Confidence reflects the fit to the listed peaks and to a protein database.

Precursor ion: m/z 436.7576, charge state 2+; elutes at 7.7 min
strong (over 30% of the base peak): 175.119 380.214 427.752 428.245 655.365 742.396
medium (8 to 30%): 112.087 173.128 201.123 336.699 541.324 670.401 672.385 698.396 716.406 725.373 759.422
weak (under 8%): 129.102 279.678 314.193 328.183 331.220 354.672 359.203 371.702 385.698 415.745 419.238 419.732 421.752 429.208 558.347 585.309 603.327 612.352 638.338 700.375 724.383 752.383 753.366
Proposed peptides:
#1 ISNNLRR, 0.99
Mods: none
Formula: C35H65N15O11
Precursor mass error: +2.1 ppm
Bonds covered: 6 of 6
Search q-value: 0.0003
Protein match: Alanine--glyoxylate transaminase (Amuc_0703, B2UQ05)
Location: 40-46
Order taken from the database: none
What each peak is: y6-NH3 at 742.40, y6(2+) at 380.21, y1 at 175.12, precursor-H2O(2+) at 427.75, precursor-NH3(2+) at 428.25, y5-NH3 at 655.37, b6 at 698.40, y6 at 759.42, y5(2+) at 336.70, a2 at 173.13, Imm-R-NH3 at 112.09, y5 at 672.39, y4-NH3 at 541.32, b2 at 201.12, a6 at 670.40, y4 at 558.35, b4 at 429.21, y6-NH3(2+) at 371.70, y5-NH3(2+) at 328.18, y2-NH3 at 314.19, y4(2+) at 279.68, y2 at 331.22

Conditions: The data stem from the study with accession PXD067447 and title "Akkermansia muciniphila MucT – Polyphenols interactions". Derived from Akkermansia muciniphila ATCC BAA-835. Conditions of this sample: strain: MucT (ATCC BAA-835); material: cells; medium: basal medium; treatment: vehicle control; time: 12 h. Protease for the digest: trypsin. MS instrument: Orbitrap Exploris 480 | fragmentation: HCD.